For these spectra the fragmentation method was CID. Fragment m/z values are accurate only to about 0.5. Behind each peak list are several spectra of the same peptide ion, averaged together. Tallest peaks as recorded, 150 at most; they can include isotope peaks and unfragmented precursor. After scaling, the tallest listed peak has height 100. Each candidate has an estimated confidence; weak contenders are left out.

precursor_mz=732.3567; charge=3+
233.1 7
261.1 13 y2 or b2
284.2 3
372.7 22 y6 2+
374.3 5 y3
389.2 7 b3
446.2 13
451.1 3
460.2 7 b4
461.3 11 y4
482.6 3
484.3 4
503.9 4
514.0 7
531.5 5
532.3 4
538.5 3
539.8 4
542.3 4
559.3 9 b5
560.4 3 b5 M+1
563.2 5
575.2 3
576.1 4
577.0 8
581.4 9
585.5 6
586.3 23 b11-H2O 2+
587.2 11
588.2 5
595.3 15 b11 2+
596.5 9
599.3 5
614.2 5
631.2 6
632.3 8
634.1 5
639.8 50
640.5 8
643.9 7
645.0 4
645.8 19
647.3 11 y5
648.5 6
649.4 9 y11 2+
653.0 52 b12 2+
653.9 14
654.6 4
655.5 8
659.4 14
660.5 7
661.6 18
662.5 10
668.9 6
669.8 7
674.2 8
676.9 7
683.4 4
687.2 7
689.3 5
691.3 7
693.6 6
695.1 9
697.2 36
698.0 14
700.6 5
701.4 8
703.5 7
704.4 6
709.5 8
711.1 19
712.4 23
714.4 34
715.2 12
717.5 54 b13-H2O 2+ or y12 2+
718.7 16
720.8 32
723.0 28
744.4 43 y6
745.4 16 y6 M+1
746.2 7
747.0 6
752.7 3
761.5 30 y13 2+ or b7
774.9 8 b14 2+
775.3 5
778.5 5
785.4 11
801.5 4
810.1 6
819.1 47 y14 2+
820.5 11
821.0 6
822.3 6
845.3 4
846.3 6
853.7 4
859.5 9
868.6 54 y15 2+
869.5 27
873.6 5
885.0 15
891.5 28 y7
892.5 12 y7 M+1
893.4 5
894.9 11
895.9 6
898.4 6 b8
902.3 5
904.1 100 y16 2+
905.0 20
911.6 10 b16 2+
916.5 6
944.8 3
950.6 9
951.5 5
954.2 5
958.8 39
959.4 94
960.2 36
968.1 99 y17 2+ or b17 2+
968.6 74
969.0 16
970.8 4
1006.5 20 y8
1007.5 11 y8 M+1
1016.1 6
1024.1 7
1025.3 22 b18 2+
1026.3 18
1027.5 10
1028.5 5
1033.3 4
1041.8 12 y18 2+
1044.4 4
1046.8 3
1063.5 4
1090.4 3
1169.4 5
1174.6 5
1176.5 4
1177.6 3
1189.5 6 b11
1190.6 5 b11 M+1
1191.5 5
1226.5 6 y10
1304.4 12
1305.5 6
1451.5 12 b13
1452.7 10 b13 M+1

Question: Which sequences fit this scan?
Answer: {"LFQAVDSHAGYDFPWSLNK": 0.99}

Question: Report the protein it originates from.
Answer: C-4 methylsterol oxidase erg25 (erg25, Q9UUH4), residues 223 to 241.

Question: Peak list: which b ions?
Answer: b3, b4, b5, b8, b11, b12, b13, b14, b16 and b18.

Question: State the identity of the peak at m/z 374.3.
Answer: You are looking at y3 at m/z 374.3, which corresponds to the last 3 residues (LNK), charge 1+.

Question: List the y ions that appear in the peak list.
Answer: y3, y4, y5, y6, y7, y8, y10, y11, y14, y15, y16 and y18.